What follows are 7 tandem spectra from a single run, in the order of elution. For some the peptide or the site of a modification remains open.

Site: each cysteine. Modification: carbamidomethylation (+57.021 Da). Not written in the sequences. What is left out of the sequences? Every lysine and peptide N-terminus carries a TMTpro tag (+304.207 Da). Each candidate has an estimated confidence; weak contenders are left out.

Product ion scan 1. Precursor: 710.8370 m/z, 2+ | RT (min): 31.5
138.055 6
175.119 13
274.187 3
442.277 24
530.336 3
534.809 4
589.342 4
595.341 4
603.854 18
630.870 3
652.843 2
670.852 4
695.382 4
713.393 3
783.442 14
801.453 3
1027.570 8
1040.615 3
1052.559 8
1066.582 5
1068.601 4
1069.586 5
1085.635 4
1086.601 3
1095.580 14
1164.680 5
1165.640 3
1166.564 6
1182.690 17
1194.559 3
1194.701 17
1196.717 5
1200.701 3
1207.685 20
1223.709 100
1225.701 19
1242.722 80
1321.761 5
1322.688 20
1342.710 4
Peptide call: S(ph)RPSS(ph)PAVR
ID confidence: moderate
Could also be: S(ph)RPS(ph)SPAVR (very low)
Too few site-determining ions to place the modification firmly.
Assignments for the leading candidate: 175.119: y1; 274.187: y2; 442.277: y4; 530.336: b2-H3PO4; 695.382: y7-H3PO4

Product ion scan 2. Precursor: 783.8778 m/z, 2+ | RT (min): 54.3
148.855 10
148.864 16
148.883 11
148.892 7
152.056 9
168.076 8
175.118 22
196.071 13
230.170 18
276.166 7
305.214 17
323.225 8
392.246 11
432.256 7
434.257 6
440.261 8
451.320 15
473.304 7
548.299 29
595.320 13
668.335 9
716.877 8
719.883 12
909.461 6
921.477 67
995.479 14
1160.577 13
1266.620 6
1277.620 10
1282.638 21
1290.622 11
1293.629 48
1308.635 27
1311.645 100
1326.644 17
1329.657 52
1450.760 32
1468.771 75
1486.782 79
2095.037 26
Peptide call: SSS(ph)PTQYGLSR
ID confidence: high
Could also be: SS(ph)SPTQYGLSR (very low)
Too few site-determining ions to place the modification firmly.
Mods: phosphorylation on S3; Intensity explained: 19%; Cleavages seen: 5 of 10; Order not fixed by the main ion series: S2-S3, P4-Q6, G8-S10
Assignments for the leading candidate: 175.118: y1; 305.214: whole tag; 392.246: b1; 432.256: y4; 548.299: b3-H3PO4; 595.320: y5; 921.477: y8

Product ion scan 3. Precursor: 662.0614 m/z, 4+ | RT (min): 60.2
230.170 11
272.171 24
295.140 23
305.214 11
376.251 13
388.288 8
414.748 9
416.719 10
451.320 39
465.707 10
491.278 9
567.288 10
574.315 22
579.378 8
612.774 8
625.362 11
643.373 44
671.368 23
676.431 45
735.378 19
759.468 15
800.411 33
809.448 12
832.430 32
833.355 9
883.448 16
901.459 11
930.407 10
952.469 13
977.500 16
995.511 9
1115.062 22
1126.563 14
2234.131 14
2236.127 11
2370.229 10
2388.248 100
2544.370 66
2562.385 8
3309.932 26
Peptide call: AES(ph)PETSAVESTQST(ph)PQK
ID confidence: moderate
Could also be: AES(ph)PETS(ph)AVESTQSTPQK (very low); AES(ph)PETSAVESTQS(ph)TPQK (very low)
Too few site-determining ions to place the modification firmly.
Assignments for the leading candidate: 305.214: whole tag; 376.251: b1; 451.320: y1; 574.315: b3-H3PO4; 579.378: y2; 671.368: b4-H3PO4; 676.431: y3; 759.468: y4-H3PO4; 800.411: b5-H3PO4; 901.459: b6-H3PO4

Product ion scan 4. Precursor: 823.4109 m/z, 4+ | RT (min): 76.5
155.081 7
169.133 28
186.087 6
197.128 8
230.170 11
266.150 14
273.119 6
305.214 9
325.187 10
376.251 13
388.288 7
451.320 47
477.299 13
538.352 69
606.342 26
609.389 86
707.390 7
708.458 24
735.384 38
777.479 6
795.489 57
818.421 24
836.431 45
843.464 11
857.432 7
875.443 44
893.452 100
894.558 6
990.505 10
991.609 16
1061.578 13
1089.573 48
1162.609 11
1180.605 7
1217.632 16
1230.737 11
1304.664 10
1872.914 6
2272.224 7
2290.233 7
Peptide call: ATEETGPVQSGQANCQGLS(ph)PVSVASK
ID confidence: very high
Could also be: none
Mods: phosphorylation on S19; Intensity explained: 90%; Cleavages seen: 17 of 25; Order not fixed by the main ion series: G11-S19
Assignments: 155.081: internal-GP; 169.133: internal-PV-CO; 186.087: internal-GQ; 197.128: internal-PV; 273.119: internal-QSG; 305.214: whole tag; 325.187: internal-PVQ; 376.251: b1; 451.320: y1; 477.299: b2; 538.352: y2; 606.342: b3; 609.389: y3; 707.390: a4; 708.458: y4; 735.384: b4; 777.479: y5-H2O; 795.489: y5; 818.421: b5-H2O; 836.431: b5; 875.443: b6-H2O; 893.452: b6; 894.558: y6; 990.505: b7; 991.609: y7; 1061.578: a8; 1089.573: b8; 1217.632: b9; 1230.737: y10-H3PO4; 1304.664: b10

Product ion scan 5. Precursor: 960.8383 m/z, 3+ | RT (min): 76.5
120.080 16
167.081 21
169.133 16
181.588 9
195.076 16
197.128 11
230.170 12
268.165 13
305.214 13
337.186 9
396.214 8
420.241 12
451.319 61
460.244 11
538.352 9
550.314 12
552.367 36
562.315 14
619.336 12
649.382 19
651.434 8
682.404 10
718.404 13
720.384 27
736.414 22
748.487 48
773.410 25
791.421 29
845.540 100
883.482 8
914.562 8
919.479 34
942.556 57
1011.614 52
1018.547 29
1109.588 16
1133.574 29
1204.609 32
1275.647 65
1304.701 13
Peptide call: DAAGTAQVDAAPVASAAPS(ph)PPVTK
ID confidence: very high
Could also be: none
Mods: phosphorylation on S19; Intensity explained: 72%; Cleavages seen: 16 of 23; Order not fixed by the main ion series: P12-A17, P18-S19
Assignments: 169.133: internal-PV-CO; 197.128: internal-PV; 268.165: internal-APV; 305.214: whole tag; 420.241: b1; 451.319: y1; 552.367: y2; 562.315: b3; 619.336: b4; 651.434: y3; 720.384: b5; 748.487: y4; 773.410: b6-H2O; 791.421: b6; 845.540: y5; 914.562: y6-H3PO4; 919.479: b7; 1011.614: y7-H3PO4; 1018.547: b8; 1109.588: y7; 1133.574: b9; 1204.609: b10; 1275.647: b11

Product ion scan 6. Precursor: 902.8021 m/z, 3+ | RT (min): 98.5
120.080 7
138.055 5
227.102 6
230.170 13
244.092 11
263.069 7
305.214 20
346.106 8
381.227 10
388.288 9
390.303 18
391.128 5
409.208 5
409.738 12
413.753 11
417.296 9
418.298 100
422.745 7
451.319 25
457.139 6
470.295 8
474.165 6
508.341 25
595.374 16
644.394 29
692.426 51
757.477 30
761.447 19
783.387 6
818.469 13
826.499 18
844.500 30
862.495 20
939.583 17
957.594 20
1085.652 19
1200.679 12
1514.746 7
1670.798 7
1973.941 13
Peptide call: IPEISIQDM(ox)TAQVTS(ph)PSGK
ID confidence: very high
Could also be: none
Mods: oxidation on M9 and phosphorylation on S15; Intensity explained: 72%; Cleavages seen: 10 of 18; Order not fixed by the main ion series: P2-E3, S5-I6, M9-S15
Assignments: 227.102: internal-PE; 244.092: internal-QD; 263.069: internal-DM(ox); 305.214: whole tag; 381.227: y5-H3PO4++; 390.303: a1; 391.128: internal-QDM(ox); 418.298: b1; 451.319: y1; 508.341: y2; 595.374: y3; 644.394: b3; 692.426: y4; 757.477: b4; 761.447: y5-H3PO4; 826.499: b5-H2O; 862.495: y6-H3PO4; 939.583: b6-H2O; 957.594: b6; 1085.652: b7; 1200.679: b8

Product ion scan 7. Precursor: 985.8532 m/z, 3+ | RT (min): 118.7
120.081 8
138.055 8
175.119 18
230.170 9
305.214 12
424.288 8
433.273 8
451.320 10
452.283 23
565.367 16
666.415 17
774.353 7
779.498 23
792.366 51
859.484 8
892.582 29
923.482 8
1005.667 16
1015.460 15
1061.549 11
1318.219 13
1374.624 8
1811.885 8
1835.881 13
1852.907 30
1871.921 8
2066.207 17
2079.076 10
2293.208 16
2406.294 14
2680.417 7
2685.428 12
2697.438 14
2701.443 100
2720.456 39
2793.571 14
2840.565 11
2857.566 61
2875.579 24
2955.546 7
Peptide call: FITLLLPGGAQTAVRPGS(ph)PSTSNMR
ID confidence: high
Could also be: none
Mods: phosphorylation on S18; Intensity explained: 46%; Cleavages seen: 8 of 24; Order not fixed by the main ion series: P7-S18, P19-M24
Assignments: 120.081: immonium F; 175.119: y1; 305.214: whole tag; 424.288: a1; 452.283: b1; 565.367: b2; 666.415: b3; 774.353: y7-H2O; 779.498: b4; 792.366: y7; 892.582: b5; 1005.667: b6; 1015.460: y10-H3PO4; 1852.907: y19-H3PO4; 2066.207: b18-H3PO4; 2079.076: y21-H3PO4; 2293.208: y23-H3PO4; 2406.294: y24-H3PO4; 2955.546: p

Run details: The biological source of the sample is Mus musculus. Proteolytic enzyme: trypsin. Instrument for these spectra: Orbitrap Fusion Lumos.